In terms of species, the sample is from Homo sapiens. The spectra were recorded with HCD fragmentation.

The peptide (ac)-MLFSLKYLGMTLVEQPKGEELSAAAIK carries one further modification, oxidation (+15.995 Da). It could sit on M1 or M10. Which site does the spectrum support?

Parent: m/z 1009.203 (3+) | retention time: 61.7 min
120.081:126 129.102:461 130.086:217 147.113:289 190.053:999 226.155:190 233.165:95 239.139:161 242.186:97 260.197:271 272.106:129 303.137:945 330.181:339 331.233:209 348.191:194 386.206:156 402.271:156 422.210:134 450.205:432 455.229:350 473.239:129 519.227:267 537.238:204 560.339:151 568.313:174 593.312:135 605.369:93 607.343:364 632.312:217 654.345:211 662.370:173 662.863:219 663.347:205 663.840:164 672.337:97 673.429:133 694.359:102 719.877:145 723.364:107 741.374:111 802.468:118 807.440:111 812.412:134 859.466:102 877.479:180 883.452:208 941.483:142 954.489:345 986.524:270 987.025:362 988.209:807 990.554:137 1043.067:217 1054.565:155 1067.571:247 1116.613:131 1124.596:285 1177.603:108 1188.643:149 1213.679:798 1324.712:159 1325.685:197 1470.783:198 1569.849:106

The answer is M1, corresponding to (ac)-M(ox)LFSLKYLGMTLVEQPKGEELSAAAIK. The evidence from b(1) at 190.053, b(2) at 303.137 and b(3) at 450.205 fits M1 and not M10.

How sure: 0.99
Fragment matches:
mz,ion
120.08,imm. F
129.10,y(1)-H2O
130.09,y(1)-NH3
147.11,y(1)
190.05,b(1)
226.16,internal PK
239.14,b(2)-CH4SO
242.19,y(2)-H2O
260.20,y(2)
303.14,b(2)
330.18,internal LFS-H2O
331.23,y(3)
348.19,internal LFS
386.21,b(3)-CH4SO
402.27,y(4)
422.21,a(3)
450.21,b(3)
473.24,b(4)-CH4SO
519.23,b(4)-H2O
537.24,b(4)
560.34,y(6)
607.34,y(12)++
632.31,b(5)-H2O
654.35,internal PKGEEL
662.37,y(13)-H2O++
662.86,y(13)-NH3++
672.34,b(11)++
673.43,y(7)
719.88,b(12)-H2O++
802.47,y(8)
859.47,y(24)+++
877.48,b(7)-CH4SO
941.48,b(7)
986.52,y(19)++
987.03,y(19)++ isotope
1043.07,y(20)++
1054.57,b(8)
1124.60,y(21)++
1188.64,y(22)++
1213.68,y(12)
1324.71,y(13)-NH3
1470.78,y(14)
1569.85,y(15)